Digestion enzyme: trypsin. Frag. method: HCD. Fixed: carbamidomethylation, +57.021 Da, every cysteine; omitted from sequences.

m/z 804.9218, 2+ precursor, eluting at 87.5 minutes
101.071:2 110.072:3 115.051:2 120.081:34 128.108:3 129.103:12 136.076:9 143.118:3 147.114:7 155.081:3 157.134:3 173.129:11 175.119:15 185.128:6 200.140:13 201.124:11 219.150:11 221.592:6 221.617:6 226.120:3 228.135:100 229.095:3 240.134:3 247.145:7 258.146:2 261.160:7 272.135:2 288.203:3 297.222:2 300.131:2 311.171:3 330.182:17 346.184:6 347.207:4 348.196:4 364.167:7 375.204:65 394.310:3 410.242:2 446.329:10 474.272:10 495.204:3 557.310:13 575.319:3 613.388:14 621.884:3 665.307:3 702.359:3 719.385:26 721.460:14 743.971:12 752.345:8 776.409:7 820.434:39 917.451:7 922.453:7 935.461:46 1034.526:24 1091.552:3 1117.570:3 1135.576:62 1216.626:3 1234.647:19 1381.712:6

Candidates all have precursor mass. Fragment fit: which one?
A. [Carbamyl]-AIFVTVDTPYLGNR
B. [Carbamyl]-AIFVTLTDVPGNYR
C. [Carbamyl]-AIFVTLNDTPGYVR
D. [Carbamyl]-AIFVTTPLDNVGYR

[Carbamyl]-AIFVTVDTPYLGNR, labeled A.

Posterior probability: 99%
Peaks accounted for: {"b1": 115.051, "imm F": 120.081, "imm Y": 136.076, "VT-CO internal": 173.129, "y1": 175.119, "a2": 200.140, "VT internal": 201.124, "FV-CO internal": 219.150, "b2": 228.135, "FV internal": 247.145, "IF internal": 261.160, "y2-NH3": 272.135, "y3": 346.184, "a3": 347.207, "b3": 375.204, "b4": 474.272, "b5-H2O": 557.310, "b5": 575.319, "y6-NH3": 702.359, "y6": 719.385, "y7": 820.434, "y8-H2O": 917.451, "y8": 935.461, "y9": 1034.526, "y10-H2O": 1117.570, "y10": 1135.576, "y11-H2O": 1216.626, "y11": 1234.647, "y12": 1381.712}